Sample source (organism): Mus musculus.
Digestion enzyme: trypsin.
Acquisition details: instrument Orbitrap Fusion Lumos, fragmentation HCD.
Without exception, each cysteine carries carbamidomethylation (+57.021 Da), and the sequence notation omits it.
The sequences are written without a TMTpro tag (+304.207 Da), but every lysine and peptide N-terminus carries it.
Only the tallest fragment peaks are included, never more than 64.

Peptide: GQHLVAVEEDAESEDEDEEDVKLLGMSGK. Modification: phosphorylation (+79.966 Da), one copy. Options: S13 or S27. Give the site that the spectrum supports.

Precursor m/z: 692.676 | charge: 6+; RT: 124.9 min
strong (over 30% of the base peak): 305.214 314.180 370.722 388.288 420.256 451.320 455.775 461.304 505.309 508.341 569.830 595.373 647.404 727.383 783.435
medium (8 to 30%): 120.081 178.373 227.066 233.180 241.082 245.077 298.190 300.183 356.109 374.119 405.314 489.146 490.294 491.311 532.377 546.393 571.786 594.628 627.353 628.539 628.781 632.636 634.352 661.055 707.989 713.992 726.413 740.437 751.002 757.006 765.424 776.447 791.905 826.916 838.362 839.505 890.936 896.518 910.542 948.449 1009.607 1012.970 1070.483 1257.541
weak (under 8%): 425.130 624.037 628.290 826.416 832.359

The site is S13, that is, GQHLVAVEEDAES(ph)EDEDEEDVKLLGMSGK. S13 fits y3 at 595.373, y4 at 726.413 and y5 at 783.435; the alternative, S27, fails to.

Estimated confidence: firm, 99%
Peak identities: y1 at 451.320, y2 at 508.341, y3 at 595.373, y3 2+ at 298.190, y4 at 726.413, y5 at 783.435, y6 at 896.518, b2 at 490.294, b3 at 627.353, b3 2+ at 314.180, b4 at 740.437, b4 2+ at 370.722, b5 at 839.505, b5 2+ at 420.256, b6 at 910.542, b6 2+ at 455.775, b7 at 1009.607, b7 2+ at 505.309, b8 2+ at 569.830, b9 2+ at 634.352, b11 2+ at 727.383, b12 2+ at 791.905, y2-NH3 at 491.311, y5-H2O at 765.424, b13-H3PO4 2+ at 826.416, b14-H3PO4 2+ at 890.936, b15-H3PO4 2+ at 948.449, b16-H3PO4 2+ at 1012.970, b17-H3PO4 2+ at 1070.483, int ED-H2O at 227.066, int ED at 245.077, int EED-H2O at 356.109, int EED at 374.119, int EDED at 489.146, int VK at 532.377, int KL at 546.393, int DVK at 647.404, int EDVK at 776.447, tag ion at 305.214, b13-H3PO4 2+ iso1 at 826.916